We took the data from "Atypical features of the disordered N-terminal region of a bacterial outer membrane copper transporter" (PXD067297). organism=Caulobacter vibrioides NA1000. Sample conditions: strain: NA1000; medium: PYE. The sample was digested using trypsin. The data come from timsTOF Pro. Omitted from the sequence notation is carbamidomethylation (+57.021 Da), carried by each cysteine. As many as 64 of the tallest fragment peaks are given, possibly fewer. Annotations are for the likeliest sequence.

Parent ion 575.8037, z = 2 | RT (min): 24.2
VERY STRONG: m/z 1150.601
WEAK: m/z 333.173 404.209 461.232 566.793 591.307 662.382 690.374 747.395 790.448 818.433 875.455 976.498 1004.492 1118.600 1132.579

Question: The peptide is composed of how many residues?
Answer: 11 amino acid residues.

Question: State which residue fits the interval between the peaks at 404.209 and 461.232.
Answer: That is a gap of 57.023, so it matches glycine (G) (residue mass 57.021).

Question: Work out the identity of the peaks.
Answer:
333.173  y3 +GEK
404.209  y4 +A
461.232  y5 +G
591.307  b5
690.374  b6 +V
747.395  b7 +G
818.433  b8 +A
875.455  b9 +G
1004.492  b10 +E
976.498  y10-18
662.382  a6
566.793  parent-18(2+)
1150.601  parent

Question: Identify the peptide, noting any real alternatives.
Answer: RGVMFVGAGEK (very strong)

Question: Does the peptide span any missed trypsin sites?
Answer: Missed cleavages: 1; C-terminal to R1.

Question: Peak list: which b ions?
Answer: b5, b6, b7, b8, b9 and b10.

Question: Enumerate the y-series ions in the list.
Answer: y3, y4 and y5.